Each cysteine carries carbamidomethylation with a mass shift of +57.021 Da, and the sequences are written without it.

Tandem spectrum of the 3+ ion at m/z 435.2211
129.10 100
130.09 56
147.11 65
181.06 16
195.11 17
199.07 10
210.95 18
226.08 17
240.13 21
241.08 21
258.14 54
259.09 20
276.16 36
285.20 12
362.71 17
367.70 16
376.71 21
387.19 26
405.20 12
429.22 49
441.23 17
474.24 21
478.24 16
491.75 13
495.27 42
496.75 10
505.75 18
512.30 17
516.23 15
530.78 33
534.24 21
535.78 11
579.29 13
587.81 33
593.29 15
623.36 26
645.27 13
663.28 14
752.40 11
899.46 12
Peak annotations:
mz,ion
147.11,y1
276.16,y2
405.20,y3
534.24,y4
663.28,y5
474.24,y7++
530.78,y8++
587.81,y9++
899.46,b7
129.10,y1-H2O
130.09,y1-NH3
258.14,y2-H2O
387.19,y3-H2O
516.23,y4-H2O
645.27,y5-H2O
579.29,y9-NH3++
226.08,b2-H2O
495.27,b4-H2O
623.36,b5-H2O
752.40,b6-H2O
376.71,b6-H2O++
441.23,b7-H2O++
505.75,b8-H2O++
429.22,prec-H2O+++
241.08,internal EE-H2O
259.09,internal EE
285.20,internal RK
Rank 1: ENLRKEEEEK (very high)
Residues whose order the peaks leave open: R4-K5

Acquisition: The origin of the sample is Homo sapiens. Conditions of this sample: clinical group: histologically normal; time: adult; material: monocytes; extract: basic reversed-phase peptide fractionation; method: basic reversed-phase fractionation, LTQ Orbitrap Elite; fraction: 19. Protease for the digest: trypsin. Which fragmentation method? HCD.